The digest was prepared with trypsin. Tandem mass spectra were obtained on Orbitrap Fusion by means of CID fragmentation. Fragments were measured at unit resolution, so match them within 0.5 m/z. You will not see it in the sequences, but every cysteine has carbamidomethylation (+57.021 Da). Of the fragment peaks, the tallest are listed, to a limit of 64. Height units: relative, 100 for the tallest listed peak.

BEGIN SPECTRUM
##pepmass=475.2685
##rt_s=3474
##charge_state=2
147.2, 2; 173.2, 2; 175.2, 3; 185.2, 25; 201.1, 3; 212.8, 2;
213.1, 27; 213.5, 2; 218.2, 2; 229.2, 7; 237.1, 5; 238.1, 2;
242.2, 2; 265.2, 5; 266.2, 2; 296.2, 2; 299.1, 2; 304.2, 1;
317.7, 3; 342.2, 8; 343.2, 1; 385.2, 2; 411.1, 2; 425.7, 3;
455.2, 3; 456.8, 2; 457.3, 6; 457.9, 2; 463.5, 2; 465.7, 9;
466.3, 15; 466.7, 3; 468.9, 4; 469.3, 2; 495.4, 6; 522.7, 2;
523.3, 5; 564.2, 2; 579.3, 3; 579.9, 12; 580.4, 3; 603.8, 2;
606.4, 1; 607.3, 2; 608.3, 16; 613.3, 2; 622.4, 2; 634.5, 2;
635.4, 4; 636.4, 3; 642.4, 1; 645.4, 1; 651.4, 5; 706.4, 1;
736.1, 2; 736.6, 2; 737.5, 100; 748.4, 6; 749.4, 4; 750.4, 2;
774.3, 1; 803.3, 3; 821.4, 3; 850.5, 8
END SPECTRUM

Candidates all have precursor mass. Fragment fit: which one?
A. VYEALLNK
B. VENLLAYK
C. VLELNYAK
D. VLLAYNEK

VLELNYAK, listed as C. b and y ions with a match: 5 for A, 8 for B, 12 for C and 6 for D.

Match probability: 99%
Peaks accounted for: 185.2 -> a2, 201.1 -> y2-NH3, 213.1 -> b2, 342.2 -> b3, 425.7 -> y7²⁺, 455.2 -> b4, 466.3 -> precursor-H2O²⁺, 495.4 -> y4, 608.3 -> y5, 737.5 -> y6, 803.3 -> b7, 850.5 -> y7